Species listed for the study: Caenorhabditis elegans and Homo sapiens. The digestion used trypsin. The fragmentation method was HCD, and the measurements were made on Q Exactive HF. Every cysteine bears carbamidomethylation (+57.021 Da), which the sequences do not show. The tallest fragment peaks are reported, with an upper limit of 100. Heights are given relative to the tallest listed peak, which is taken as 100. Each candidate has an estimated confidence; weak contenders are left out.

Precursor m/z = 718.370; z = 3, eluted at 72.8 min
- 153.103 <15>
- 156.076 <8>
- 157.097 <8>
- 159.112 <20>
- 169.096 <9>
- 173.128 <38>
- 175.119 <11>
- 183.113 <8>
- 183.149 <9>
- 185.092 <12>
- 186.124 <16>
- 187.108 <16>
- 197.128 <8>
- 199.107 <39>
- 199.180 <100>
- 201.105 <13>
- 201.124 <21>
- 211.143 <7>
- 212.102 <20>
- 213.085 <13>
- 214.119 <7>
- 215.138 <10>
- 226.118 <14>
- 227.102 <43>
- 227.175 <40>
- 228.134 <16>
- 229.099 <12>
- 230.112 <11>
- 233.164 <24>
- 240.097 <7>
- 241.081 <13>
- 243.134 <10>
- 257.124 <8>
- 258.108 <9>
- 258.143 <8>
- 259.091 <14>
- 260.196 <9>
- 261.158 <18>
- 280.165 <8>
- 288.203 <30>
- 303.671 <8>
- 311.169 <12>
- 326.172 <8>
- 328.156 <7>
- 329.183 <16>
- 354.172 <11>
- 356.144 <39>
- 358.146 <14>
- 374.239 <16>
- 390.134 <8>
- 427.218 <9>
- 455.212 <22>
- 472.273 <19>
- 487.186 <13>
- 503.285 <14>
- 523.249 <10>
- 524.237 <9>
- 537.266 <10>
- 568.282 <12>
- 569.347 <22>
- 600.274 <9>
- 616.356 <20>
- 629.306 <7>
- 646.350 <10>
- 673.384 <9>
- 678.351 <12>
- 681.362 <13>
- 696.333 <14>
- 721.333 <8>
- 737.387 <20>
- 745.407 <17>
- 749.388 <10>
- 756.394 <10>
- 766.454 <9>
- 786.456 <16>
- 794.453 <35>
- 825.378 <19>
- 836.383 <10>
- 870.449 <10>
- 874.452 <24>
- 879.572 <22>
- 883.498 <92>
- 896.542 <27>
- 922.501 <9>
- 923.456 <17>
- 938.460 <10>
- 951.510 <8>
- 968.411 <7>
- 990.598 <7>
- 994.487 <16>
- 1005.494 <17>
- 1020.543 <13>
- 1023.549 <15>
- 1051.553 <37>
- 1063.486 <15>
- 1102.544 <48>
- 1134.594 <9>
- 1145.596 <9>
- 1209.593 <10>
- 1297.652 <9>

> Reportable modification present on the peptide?
No reportable modification.

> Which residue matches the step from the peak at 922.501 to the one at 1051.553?
The gap comes to 129.052. The residue that fits is glutamate (E), residue mass 129.043.

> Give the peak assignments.
260.196	y_2
374.239	y_3
503.285	y_4
616.356	y_5
745.407	y_6
874.452	y_7
1005.494	y_8
1102.544	y_9
227.175	b_2
569.347	b_5
794.453	b_7
922.501	b_8
1051.553	b_9
696.333	b_12-17^2
938.460	b_16-18^2
199.180	a_2
766.454	a_7
358.146	int(EPM)
390.134	int(MEE)
487.186	int(EPME)

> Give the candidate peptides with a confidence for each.
ILARDPQQEPMEEIENLK
Match confidence: 99%
Alternatives: none found

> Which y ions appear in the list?
y2, y3, y4, y5, y6, y7, y8 and y9.

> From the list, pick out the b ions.
b2, b5, b7, b8 and b9.

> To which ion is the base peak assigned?
The peak at m/z 199.180 is the ion a_2, which here means the first 2 residues (IL), charge 1+, minus CO.

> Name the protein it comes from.
Pericentriolar material 1 protein (PCM1, Q15154, Homo sapiens), residues 260 to 277.